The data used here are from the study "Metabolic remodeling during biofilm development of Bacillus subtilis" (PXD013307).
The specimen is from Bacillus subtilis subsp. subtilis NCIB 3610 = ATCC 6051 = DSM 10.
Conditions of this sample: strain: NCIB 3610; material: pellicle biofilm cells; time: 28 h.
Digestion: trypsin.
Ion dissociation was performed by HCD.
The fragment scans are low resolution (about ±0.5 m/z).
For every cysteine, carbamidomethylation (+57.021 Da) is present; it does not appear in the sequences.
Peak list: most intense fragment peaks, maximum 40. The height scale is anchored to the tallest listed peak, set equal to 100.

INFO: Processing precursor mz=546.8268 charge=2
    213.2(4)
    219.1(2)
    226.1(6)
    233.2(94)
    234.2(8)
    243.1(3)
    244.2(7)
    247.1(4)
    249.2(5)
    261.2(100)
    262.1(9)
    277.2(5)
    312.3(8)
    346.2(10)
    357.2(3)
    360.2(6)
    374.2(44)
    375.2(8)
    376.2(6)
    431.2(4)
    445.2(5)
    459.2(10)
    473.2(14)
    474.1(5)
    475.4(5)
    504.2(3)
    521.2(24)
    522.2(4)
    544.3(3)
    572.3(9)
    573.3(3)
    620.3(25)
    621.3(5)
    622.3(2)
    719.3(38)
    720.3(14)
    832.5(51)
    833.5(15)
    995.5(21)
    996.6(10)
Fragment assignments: {"521.2": "y4+", "620.3": "y5+ +V", "360.2": "y6++ +V", "832.5": "y7+ +I", "995.5": "y8+ +Y", "473.2": "b4+", "572.3": "b5+ +V", "244.2": "y2-NH3+", "504.2": "y4-NH3+", "233.2": "a2+", "346.2": "a3+", "445.2": "a4+", "544.3": "a5+", "261.2": "y2+ or b2+", "374.2": "y3+ or b3+", "719.3": "y6+ or b6+", "474.1": "b4+ iso1", "522.2": "y4+ iso1", "573.3": "b5+ iso1", "621.3": "y5+ iso1", "833.5": "y7+ iso1", "996.6": "y8+ iso1"}
Match: PYIVVFLNK (confident)
Modified residues: none; Elemental formula: C55H85N11O12; Monoisotopic mass: 1091.6379 Da; Precursor mass error: +1.0 ppm; Cleavages seen: 5 of 8; Protein match: Elongation factor Tu (tuf, P33166); Location: 130-138; Organism: Bacillus subtilis; Peptide ends: one end was not made by the enzyme